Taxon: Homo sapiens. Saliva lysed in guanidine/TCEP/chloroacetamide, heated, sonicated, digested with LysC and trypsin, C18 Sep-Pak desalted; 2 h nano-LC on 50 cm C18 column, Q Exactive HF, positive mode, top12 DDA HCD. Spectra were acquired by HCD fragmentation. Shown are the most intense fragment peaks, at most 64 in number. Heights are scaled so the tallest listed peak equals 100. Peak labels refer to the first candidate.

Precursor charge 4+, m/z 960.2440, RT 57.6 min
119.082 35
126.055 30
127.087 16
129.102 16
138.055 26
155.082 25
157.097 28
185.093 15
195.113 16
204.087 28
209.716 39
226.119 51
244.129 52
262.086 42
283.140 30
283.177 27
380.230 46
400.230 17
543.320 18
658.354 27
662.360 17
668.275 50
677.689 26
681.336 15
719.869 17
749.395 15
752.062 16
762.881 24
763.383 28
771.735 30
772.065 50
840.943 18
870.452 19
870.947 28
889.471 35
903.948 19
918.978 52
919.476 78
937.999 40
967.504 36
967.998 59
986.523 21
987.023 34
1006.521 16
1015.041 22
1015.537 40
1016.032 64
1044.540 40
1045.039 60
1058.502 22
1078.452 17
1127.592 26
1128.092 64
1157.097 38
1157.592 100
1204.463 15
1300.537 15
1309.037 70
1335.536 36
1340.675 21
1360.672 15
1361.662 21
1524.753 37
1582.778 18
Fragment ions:
y2 +PQ: 244.129
y3 +R: 400.230
y13: 1360.672
y17++: 870.452
y18++ +P: 918.978
y19++ +P: 967.504
y20++ +P: 1016.032
y20+++: 677.689
y21++ +G: 1044.540
y23++ +PQ: 1157.097
y23+++: 771.735
b2 +SP: 185.093
b8: 749.395
b16: 1524.753
b16++: 762.881
b19++ +PQG: 903.948
y2-H2O: 226.119
a2: 157.097
internal PQG: 283.140
internal PGK: 283.177
internal PPGK: 380.230
b16++ isotope: 763.383
y23+++ isotope: 772.065
y17++ isotope: 870.947
y18++ isotope: 919.476
y19++ isotope: 967.998
y21++ isotope: 1045.039
y23++ isotope: 1157.592
Match: SPPGKPQGPPPQGGNQPQGPPPPPGKPQGPPQQGGNRPQ selected as M+1 - 0.90
Modified residues: none
Monoisotopic mass: 3835.9255 Da
Matched intensity: 52%
Bonds covered: 11 of 38
Source protein: Basic salivary proline-rich protein 1 (PRB1, P04280)
Position in protein: 214-252
Taxon: Homo sapiens
Residues the ladder does not order: S1-P2, P3-G8, P9-Q16, P17-Q18, P23-K26, P27-N36, P38-Q39